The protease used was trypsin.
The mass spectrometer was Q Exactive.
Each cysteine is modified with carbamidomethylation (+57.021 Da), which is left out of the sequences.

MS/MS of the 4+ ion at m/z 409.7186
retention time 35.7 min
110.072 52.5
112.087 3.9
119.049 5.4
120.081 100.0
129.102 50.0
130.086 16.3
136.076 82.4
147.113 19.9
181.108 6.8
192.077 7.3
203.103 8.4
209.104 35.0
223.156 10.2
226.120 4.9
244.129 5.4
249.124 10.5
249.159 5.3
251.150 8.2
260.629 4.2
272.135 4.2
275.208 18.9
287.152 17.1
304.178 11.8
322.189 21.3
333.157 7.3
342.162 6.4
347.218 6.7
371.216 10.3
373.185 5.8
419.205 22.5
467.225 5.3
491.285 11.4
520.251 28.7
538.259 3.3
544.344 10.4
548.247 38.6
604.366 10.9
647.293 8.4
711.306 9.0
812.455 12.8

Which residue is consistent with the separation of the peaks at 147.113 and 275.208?
Between the peaks lies a gap of 128.095, matching lysine (K), for which the residue mass is 128.095.

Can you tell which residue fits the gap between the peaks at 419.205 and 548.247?
Between the peaks lies a gap of 129.042, matching glutamate (E), for which the residue mass is 129.043.

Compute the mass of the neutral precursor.
That works out to 1634.845 Da: (m/z − 1.00728) × 4.

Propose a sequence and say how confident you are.
FRDEYIAHITDKK - 0.99

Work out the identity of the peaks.
immonium H: 110.072
immonium R-NH3: 112.087
immonium F: 120.081
y1-H2O: 129.102
y1-NH3: 130.086
immonium Y: 136.076
y1: 147.113
internal AH-CO: 181.108
internal AH: 209.104
internal HI-CO: 223.156
internal DK: 244.129
internal HI: 251.150
internal RD: 272.135
y2: 275.208
b2-NH3: 287.152
b2: 304.178
internal IAH: 322.189
y6++: 371.216
b3: 419.205
internal HITD: 467.225
y4: 491.285
a4: 520.251
b4: 548.247
y5: 604.366
b5: 711.306
y7: 812.455

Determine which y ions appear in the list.
y1, y2, y4, y5, y6 and y7.

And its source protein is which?
NADH dehydrogenase (Quinone) (TPE_0918, S6A890, Treponema pedis), residues 508 to 520.

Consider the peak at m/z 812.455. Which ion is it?
m/z 812.455 is identified as y7, representing the last 7 residues (AHITDKK), charge 1+.

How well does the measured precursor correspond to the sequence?
Theoretical m/z 409.7177; mass error +2.2 ppm.